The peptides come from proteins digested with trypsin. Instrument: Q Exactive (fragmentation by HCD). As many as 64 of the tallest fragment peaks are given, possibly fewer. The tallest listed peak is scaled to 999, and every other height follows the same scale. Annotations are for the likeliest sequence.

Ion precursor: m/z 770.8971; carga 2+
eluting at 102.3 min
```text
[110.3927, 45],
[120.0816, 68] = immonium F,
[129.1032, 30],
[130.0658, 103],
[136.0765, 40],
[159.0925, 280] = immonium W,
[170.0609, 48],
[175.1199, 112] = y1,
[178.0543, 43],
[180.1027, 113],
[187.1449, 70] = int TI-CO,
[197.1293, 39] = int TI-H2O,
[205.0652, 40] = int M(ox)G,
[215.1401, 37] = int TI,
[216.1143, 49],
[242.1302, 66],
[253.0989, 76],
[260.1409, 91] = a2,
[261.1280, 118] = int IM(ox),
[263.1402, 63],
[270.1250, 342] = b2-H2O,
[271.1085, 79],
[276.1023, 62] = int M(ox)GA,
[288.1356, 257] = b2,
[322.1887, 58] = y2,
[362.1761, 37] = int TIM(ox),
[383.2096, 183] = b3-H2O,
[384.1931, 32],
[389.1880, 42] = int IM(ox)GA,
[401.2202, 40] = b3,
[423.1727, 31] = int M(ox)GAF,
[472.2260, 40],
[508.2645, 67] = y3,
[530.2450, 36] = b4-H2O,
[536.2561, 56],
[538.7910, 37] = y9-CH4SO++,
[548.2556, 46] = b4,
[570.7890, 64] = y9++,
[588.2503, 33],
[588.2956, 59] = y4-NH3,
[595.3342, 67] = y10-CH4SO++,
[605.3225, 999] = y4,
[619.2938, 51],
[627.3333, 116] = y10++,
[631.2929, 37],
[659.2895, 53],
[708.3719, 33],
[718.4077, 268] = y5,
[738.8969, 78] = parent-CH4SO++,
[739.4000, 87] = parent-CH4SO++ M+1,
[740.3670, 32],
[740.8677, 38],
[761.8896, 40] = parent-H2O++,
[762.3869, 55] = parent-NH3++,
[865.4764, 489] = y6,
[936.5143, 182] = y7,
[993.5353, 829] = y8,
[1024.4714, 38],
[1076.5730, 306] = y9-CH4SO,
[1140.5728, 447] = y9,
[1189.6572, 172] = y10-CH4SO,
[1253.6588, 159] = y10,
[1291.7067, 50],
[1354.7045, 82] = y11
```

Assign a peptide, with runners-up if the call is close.
* WTIM(ox)GAFLPWFR: very strong